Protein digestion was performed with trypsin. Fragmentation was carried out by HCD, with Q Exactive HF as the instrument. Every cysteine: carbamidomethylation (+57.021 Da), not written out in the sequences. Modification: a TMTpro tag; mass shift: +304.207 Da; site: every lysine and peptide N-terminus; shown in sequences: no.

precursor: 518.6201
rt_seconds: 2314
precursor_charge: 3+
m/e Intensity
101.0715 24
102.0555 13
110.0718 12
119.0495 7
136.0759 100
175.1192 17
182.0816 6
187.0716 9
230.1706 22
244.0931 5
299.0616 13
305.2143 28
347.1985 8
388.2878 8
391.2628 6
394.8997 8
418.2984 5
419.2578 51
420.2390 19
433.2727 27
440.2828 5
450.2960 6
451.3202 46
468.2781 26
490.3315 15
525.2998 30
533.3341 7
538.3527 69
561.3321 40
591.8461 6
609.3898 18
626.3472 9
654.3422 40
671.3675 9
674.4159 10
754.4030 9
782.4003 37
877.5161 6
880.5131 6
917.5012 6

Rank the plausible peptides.
YGEQYASK (prob. 0.99)

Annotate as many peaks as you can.
Imm-Y 136.0759, y2+ 538.3527, y1+ 451.3202, b3+ 654.3422, b4+ 782.4003, b2+ 525.2998, whole tag 305.2143, b1+ 468.2781, Imm-Q 101.0715, y3+ 609.3898, Imm-E 102.0555, internal-GE 187.0716, a4+ 754.4030, a3+ 626.3472, a1+ 440.2828

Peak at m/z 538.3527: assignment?
Ion y2+ is the peak at m/z 538.3527: the last 2 residues (SK), charge 1+.

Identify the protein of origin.
Protein transport protein SEC23 D (SEC23D, Q9ZQH3), residues 292 to 299 (other genes whose proteins hold it: 2).